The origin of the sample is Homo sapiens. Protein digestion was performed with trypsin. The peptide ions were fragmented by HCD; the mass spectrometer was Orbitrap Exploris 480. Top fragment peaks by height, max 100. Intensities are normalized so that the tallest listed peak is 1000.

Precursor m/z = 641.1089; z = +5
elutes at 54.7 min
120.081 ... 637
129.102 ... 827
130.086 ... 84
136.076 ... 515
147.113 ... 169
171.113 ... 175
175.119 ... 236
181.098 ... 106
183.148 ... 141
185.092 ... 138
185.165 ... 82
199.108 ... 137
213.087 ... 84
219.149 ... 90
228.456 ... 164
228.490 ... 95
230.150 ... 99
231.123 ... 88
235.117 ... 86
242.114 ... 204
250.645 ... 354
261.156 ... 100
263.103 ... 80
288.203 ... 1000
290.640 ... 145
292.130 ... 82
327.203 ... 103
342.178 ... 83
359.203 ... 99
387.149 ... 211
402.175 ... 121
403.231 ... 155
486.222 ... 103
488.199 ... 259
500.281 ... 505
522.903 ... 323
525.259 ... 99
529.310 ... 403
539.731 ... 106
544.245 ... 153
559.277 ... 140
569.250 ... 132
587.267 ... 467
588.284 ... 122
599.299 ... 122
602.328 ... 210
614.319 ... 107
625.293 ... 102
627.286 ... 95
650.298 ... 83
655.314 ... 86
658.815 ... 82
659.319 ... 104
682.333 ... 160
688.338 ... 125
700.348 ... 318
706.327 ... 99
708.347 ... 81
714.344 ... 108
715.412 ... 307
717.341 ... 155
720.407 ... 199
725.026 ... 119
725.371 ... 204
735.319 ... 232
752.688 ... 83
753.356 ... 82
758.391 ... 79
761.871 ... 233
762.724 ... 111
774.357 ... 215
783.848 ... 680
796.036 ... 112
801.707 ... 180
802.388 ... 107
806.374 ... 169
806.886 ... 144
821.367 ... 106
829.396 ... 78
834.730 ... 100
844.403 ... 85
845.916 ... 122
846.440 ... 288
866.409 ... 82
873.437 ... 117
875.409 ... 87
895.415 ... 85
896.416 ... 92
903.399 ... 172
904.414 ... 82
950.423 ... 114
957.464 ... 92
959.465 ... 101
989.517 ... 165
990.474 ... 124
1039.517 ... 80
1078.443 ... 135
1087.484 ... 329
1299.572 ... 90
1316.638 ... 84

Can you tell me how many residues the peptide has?
It has 29 residues.

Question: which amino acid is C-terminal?
R = arginine.

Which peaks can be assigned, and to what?
F immonium 120.081 | Y immonium 136.076 | a2 171.113 | y1 175.119 | b2-18 181.098 | b2 199.108 | int PSG 242.114 | y4^2 250.645 | y2 288.203 | int PSSD 387.149 | y3 403.231 | int PSSDV 486.222 | b5 488.199 | y4 500.281 | y10^2 544.245 | a6 559.277 | b6-18 569.250 | b6 587.267 | y5 614.319 | b7-18 682.333 | b7 700.348 | y6 717.341 | y20^3 752.688 | y21^3 801.707 | y15^2 806.374 | y22^3 834.730 | y8 903.399 | y10 1087.484 | y12 1299.572

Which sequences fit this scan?
TPSSDVLVFDYTKHPSKPDPSGECNPDLR, confident

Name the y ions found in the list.
y1, y2, y3, y4, y5, y6, y8, y10, y12, y15, y20, y21 and y22.

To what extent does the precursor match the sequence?
The m/z should be 641.1090 in theory, so the error is -0.1 ppm.

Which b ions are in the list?
b2, b5, b6 and b7.

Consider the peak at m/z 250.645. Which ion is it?
Identity of m/z 250.645: y4^2 - the last 4 residues (PDLR), charge 2+.